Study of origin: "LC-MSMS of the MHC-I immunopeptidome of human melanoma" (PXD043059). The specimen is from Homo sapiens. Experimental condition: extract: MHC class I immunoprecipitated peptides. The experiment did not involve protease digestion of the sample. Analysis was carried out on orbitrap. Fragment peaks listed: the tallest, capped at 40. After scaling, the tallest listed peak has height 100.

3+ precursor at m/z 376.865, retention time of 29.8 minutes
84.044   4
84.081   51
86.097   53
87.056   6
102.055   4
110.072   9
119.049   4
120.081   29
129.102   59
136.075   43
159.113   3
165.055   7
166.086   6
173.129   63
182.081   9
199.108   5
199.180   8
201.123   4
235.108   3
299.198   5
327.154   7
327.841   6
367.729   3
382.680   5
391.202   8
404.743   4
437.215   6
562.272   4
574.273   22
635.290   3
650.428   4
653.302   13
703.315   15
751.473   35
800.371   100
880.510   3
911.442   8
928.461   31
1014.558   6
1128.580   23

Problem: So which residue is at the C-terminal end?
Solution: Phenylalanine, i.e. F.

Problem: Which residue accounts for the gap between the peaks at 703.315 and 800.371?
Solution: The step is 97.056; proline (P) has residue mass 97.053 and matches it.

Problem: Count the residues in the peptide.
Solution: Its length is 9 residues.

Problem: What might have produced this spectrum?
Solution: SLKPEHRDF
Conf.: 0.99
Not ruled out: nothing close

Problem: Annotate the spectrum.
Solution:
166.086: y1
437.215: y3
574.273: y4
703.315: y5
800.371: y6
928.461: y7
201.123: b2
911.442: y7-NH3
173.129: a2
1128.580: p
635.290: PEHRD internal
84.044: E-H2O immonium
84.081: K-NH3 immonium
86.097: L/I immonium
102.055: E immonium
110.072: H immonium
120.081: F immonium